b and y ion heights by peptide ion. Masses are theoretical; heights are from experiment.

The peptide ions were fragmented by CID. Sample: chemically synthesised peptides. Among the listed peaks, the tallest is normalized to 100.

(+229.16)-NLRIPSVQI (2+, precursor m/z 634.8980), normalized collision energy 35
{260.160, 3} <y2> / {344.213, 6} <b1> / {363.745, 2} <b4^2+> / {412.271, 8} <b5^2+> / {455.787, 12} <b6^2+> /
{457.297, 4} <b2> / {505.321, 19} <b7^2+> / {543.314, 14} <y5> / {569.351, 100} <b8^2+> / {613.398, 13} <b3> /
{656.398, 3} <y6> / {726.482, 13} <b4> / {812.499, 5} <y7> / {910.567, 4} <b6> / {925.583, 8} <y8> /
{1009.636, 21} <b7> / {1137.694, 3} <b8>

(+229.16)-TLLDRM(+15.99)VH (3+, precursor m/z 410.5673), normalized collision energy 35
{156.077, 26} <y1> / {255.145, 2} <y2> / {279.644, 16} <y4^2+> / {331.218, 3} <b1> / {393.700, 2} <y6^2+> /
{414.761, 10} <b5^2+> / {444.302, 12} <b2> / {488.278, 24} <b6^2+> / {537.813, 100} <b7^2+> / {557.386, 3} <b3> /
{558.282, 2} <y4> / {672.413, 16} <b4> / {673.309, 7} <y5>

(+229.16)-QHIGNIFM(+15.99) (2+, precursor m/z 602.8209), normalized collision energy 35
{313.122, 35} <y2> / {358.229, 4} <b1> / {390.222, 30} <b5^2+> / {424.210, 2} <y7^2+> / {426.206, 4} <y3> /
{446.764, 81} <b6^2+> / {495.288, 24} <b2> / {520.298, 100} <b7^2+> / {540.249, 3} <y4> / {608.372, 7} <b3> /
{665.393, 6} <b4> / {710.354, 7} <y6> / {779.436, 15} <b5> / {847.413, 4} <y7> / {892.520, 54} <b6> /
{1039.589, 11} <b7>

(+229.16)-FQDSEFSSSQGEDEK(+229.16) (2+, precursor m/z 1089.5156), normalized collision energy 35
{376.276, 16} <y1> / {377.239, 13} <b1> / {505.297, 71} <b2> / {620.324, 100} <b3> / {707.356, 7} <b4> /
{749.388, 5} <y4> / {806.409, 15} <y5> / {836.399, 32} <b5> / {934.468, 4} <y6> / {983.467, 18} <b6> /
{1021.500, 9} <y7> / {1070.499, 10} <b7> / {1108.532, 9} <y8> / {1157.531, 4} <b8> / {1195.564, 19} <y9> /
{1244.563, 4} <b9> / {1342.632, 21} <y10> / {1372.622, 4} <b10> / {1429.643, 2} <b11> / {1471.675, 2} <y11> /
{1558.686, 31} <b12> / {1673.713, 16} <b13> / {1802.755, 6} <b14>